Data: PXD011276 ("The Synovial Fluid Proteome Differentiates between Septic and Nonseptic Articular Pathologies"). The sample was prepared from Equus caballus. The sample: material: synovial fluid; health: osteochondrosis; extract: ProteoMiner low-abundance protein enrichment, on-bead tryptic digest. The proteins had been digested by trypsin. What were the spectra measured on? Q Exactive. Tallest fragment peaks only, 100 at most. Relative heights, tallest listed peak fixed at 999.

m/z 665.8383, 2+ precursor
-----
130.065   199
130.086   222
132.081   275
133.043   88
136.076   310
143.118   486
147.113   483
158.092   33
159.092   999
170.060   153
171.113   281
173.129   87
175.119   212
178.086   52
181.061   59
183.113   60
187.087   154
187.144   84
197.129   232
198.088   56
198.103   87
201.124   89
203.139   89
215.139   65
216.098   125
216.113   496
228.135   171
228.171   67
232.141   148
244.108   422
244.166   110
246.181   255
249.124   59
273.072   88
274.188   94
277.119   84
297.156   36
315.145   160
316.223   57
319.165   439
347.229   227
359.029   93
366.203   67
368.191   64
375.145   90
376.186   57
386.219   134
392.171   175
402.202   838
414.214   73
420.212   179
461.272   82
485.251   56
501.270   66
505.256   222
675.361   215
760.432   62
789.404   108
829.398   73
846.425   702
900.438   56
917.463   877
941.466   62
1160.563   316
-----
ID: AVGWAGNGLLC(cam)GR
Estimated probability: 0.99
Modifications: carbamidomethylation on C11
Share of listed intensity explained: 52%
Bonds covered: 10 of 12
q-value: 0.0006
From protein: Cartilage oligomeric matrix protein (COMP, F6U3D3)
Species: Equus caballus
Precursor neutral mass: 1329.662 Da
Cleavage: one end was not made by the enzyme
Residues whose order the peaks leave open: A1-V2, G8-L9
Annotation: imm. C(cam) 133.043, a2+ 143.118, y1-NH3+ 158.092, imm. W 159.092, b2+ 171.113, y1+ 175.119, internal GW-CO 216.113, b3+ 228.135, y2+ 232.141, internal GW 244.108, internal GWA 315.145, y3-NH3+ 375.145, a4+ 386.219, y3+ 392.171, b4+ 414.214, b5+ 485.251, y4+ 505.256, y6+ 675.361, y7+ 789.404, y8-NH3+ 829.398, y8+ 846.425, y9-NH3+ 900.438, y9+ 917.463, y11+ 1160.563